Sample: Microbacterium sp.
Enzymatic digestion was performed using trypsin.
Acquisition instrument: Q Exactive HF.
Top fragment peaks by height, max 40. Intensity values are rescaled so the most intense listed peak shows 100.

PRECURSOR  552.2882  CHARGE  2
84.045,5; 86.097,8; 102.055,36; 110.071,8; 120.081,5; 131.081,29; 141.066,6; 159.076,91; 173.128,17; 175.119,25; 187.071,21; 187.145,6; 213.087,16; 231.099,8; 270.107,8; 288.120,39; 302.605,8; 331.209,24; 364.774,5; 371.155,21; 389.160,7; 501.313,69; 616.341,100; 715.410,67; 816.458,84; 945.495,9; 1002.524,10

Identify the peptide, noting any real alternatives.
* TGETVDGLGVR - 99%

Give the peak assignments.
84.045 → imm. E-H2O
86.097 → imm. L/I
102.055 → imm. E
131.081 → a2
141.066 → b2-H2O
159.076 → b2
175.119 → y1
187.071 → internal-GE
213.087 → internal-ET-H2O
231.099 → internal-ET
270.107 → b3-H2O
288.120 → b3
331.209 → y3
371.155 → b4-H2O
501.313 → y5
616.341 → y6
715.410 → y7
816.458 → y8
945.495 → y9
1002.524 → y10

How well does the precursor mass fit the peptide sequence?
The mass error is 0.0 ppm, as the calculated m/z is 552.2882.

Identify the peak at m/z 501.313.
The peak at m/z 501.313 belongs to y5, i.e. the last 5 residues (GLGVR), charge 1+.

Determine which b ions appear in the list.
b2 and b3.